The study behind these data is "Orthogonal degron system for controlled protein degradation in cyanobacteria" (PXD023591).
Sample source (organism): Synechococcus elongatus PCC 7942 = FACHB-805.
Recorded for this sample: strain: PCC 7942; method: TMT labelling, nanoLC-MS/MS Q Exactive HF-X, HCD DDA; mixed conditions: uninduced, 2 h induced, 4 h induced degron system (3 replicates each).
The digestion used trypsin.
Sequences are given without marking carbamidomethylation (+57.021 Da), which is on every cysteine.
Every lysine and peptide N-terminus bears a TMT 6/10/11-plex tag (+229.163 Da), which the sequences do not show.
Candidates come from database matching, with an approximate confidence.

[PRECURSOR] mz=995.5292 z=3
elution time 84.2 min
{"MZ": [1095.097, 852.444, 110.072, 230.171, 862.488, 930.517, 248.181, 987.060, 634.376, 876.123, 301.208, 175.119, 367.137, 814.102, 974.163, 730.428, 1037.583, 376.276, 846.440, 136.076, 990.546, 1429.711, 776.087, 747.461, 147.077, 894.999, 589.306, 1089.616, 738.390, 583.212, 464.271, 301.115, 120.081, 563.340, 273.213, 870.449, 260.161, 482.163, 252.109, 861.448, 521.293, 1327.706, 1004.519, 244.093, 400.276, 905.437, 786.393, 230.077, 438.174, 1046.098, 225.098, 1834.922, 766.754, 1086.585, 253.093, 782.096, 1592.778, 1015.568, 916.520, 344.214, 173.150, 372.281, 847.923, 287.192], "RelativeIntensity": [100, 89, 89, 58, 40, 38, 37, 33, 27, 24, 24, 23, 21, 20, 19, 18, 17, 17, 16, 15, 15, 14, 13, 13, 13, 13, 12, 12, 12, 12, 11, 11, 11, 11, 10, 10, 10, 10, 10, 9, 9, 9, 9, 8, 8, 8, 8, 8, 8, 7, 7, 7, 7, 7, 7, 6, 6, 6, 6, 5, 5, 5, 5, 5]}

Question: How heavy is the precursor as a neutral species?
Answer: The value is 2983.566 Da, the product of (m/z − 1.00728) and 3.

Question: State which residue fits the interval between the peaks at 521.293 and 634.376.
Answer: It works out to 113.083, which fits leucine or isoleucine (L/I) (residue mass 113.084).

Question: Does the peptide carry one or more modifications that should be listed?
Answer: No modification to report.

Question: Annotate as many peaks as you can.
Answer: 147.077 -> y1 +Q; 260.161 -> y2 +L; 301.208 -> b1 +A; 464.271 -> b2 +Y; 521.293 -> b3 +G; 634.376 -> b4 +L; 747.461 -> b5 +I; 862.488 -> b6 +D; 990.546 -> b7 +Q; 1089.616 -> b8 +V; 730.428 -> b11 2+ +LTR; 894.999 -> b14 2+ +PTM; 930.517 -> b15 2+ +A; 987.060 -> b16 2+ +I; 1037.583 -> b17 2+ +T; 1095.097 -> b18 2+ +D; 1086.585 -> b18-NH3 2+; 273.213 -> a1; 225.098 -> internal DH-CO; 230.077 -> internal ND; 244.093 -> internal DQ; 252.109 -> internal HN; 253.093 -> internal DH; 301.115 -> internal NDA; 367.137 -> internal DHN; 438.174 -> internal HNDA; 482.163 -> internal DHND; 110.072 -> immonium H; 136.076 -> immonium Y; 230.171 -> intact tag

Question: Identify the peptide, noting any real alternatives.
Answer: AYGLIDQVLTRPTMAITDHNDAVLQ, almost certain, 99%
Probable co-eluting peptide: GIYPNVDFYSGLVYR [z=2] - 175.119 -> y1; 400.276 -> b2; 563.340 -> b3; 1004.519 -> y8; 1429.711 -> y12; 1592.778 -> y13